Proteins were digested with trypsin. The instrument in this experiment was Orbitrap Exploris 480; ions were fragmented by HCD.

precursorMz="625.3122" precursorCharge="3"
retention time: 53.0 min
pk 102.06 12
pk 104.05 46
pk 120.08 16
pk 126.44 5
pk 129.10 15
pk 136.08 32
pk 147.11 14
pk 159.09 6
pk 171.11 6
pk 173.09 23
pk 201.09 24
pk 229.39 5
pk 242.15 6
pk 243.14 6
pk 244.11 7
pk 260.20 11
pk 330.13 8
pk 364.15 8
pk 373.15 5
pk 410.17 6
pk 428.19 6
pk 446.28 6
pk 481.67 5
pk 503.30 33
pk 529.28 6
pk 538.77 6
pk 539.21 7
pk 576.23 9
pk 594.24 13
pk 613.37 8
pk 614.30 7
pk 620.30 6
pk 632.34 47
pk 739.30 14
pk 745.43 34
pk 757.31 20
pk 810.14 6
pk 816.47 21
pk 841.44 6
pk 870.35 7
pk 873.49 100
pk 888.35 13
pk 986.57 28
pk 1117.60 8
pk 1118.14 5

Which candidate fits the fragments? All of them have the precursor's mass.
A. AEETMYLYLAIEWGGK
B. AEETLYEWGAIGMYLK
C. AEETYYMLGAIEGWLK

C: AEETYYMLGAIEGWLK. Ion matches (b and y): 4 for A, 4 for B and 15 for C.

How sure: secure, 99%
Explained peaks:
  147.11 y1
  260.20 y2
  446.28 y3
  503.30 y4
  632.34 y5
  745.43 y6
  816.47 y7
  873.49 y8
  986.57 y9
  1117.60 y10
  201.09 b2
  330.13 b3
  594.24 b5
  757.31 b6
  888.35 b7
  129.10 y1-H2O
  576.23 b5-H2O
  739.30 b6-H2O
  173.09 a2
  171.11 internal-LG
  242.15 internal-LGA
  243.14 internal-IE
  244.11 internal-GW
  373.15 internal-EGW
  410.17 internal-TYY-H2O
  428.19 internal-TYY
  102.06 immonium E
  104.05 immonium M
  136.08 immonium Y
  159.09 immonium W